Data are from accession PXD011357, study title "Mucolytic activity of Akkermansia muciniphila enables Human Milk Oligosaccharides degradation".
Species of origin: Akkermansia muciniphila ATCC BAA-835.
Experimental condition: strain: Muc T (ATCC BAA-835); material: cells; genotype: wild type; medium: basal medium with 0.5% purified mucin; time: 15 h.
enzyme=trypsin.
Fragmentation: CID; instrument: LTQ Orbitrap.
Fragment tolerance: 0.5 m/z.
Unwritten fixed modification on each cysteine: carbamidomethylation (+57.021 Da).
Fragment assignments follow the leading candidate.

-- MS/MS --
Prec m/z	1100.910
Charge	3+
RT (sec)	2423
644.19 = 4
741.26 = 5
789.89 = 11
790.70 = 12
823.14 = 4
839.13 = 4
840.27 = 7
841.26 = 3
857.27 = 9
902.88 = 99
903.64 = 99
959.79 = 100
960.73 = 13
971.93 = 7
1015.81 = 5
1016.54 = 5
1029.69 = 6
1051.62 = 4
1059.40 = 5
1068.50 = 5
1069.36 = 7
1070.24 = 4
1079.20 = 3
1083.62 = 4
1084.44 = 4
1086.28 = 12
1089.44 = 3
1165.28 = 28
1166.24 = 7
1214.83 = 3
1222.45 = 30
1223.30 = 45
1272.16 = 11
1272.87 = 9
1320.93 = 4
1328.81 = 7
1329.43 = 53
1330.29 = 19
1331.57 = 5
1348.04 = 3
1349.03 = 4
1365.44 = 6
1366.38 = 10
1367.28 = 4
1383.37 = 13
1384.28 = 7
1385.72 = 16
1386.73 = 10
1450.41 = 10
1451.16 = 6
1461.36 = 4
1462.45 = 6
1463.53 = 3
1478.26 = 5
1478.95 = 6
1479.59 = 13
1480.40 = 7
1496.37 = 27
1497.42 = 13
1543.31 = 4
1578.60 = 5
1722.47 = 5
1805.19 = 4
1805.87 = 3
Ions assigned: 959.79 (y(16)^2+), 902.88 (y(15)^2+), 1329.43 (y(23)^2+), 1222.45 (y(21)^2+), 1165.28 (b(11)-18 or y(20)^2+), 1496.37 (b(14)), 1385.72 (y(24)^2+), 1383.37 (b(13)), 1497.42 (b(14) M+1), 1086.28 (b(10)), 789.89 (y(13)^2+), 1272.16 (y(22)^2+), 1366.38 (b(13)-17), 1450.41 (y(25)^2+), 857.27 (b(8)), 1384.28 (b(13) M+1), 1365.44 (b(13)-18), 1578.60 (y(13)), 1059.40 (y(18)^2+), 1015.81 (y(17)^2+), 1722.47 (b(16)), 1367.28 (b(13)-17 M+1), 839.13 (b(8)-18), 1543.31 (y(27)^2+), 644.19 (b(6)), 1214.83 (b(22)-18^2+)
Proposed peptide: TNGEEINVDNPSLLPEPQEIQEIREPIVK (confidence 99%)
Monoisotopic mass: 3299.6885 Da | Explained intensity: 57% | Protein: Elongation factor 4 (lepA, B2UQX7) | Location: 379-407 | Taxon: Akkermansia muciniphila | Order not shown by the fragments: T1-N2, G3-E4, D9-N10, P15-E16, P17-K29